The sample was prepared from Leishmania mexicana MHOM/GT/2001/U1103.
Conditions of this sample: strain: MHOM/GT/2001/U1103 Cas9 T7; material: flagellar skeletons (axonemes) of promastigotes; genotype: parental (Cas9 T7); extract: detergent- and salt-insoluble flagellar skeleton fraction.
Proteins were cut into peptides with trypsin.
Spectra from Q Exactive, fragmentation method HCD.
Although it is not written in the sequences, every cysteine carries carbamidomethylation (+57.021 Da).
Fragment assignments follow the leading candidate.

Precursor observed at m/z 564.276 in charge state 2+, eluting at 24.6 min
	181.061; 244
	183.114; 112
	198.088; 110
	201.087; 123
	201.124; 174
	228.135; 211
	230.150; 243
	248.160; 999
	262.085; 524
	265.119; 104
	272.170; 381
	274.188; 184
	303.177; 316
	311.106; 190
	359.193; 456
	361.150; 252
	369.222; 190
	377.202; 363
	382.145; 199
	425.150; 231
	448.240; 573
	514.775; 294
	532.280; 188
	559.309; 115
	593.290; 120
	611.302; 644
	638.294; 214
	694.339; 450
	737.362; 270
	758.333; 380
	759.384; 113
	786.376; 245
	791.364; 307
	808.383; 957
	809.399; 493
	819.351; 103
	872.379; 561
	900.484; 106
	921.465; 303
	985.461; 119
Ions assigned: y2 = 248.160 | y3 = 377.202 | y4 = 448.240 | y5 = 611.302 | y6 = 758.333 | y7 = 872.379 | y8 = 985.461 | y2-18 = 230.150 | y3-18 = 359.193 | y5-18 = 593.290 | y6-64 = 694.339 | y7-64 = 808.383 | y8-64 = 921.465 | internal M[Oxidation]YA = 382.145 | internal NM[Oxidation]Y = 425.150
Proposed sequence: AALNM[Oxidation]YAETK
Match confidence: near certain
Chemical formula: C48H78N12O17S
Cleavages seen: 7 of 9
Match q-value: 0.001
Stretches of unproven order: T9-K10